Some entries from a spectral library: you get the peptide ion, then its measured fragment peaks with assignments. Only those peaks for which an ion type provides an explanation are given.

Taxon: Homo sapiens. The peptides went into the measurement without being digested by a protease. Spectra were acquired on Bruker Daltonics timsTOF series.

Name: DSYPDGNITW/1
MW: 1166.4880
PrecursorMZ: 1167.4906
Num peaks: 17
384.147 15 int(PDGN)
386.199 3 int(GNIT)
497.230 33 int(PDGNI)
598.275 20 int(PDGNIT)
721.275 5 a7+
731.256 8 b7-H2O+
749.267 22 b7+
802.366 100 y7+
834.357 14 a8+
844.341 9 b8-H2O+
845.332 24 b8-NH3+
862.351 63 b8+
945.381 18 b9-H2O+
963.404 22 b9+
965.427 23 y8+
1149.469 6 p-H2O+
1150.472 6 p-H2O+ M+1
Assignment confidence: very strong, 99%

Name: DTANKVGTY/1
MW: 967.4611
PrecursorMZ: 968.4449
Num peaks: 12
530.255 39 b5+
567.308 10 y5+
601.322 9 a6+
611.311 23 b6-H2O+
629.323 57 b6+
681.363 10 y6+
752.417 28 y7+
769.387 59 b8-H2O+
787.393 43 b8+
853.446 23 y8+
950.468 13 p-H2O+
951.421 100 p-NH3+
Assignment confidence: strong, 90%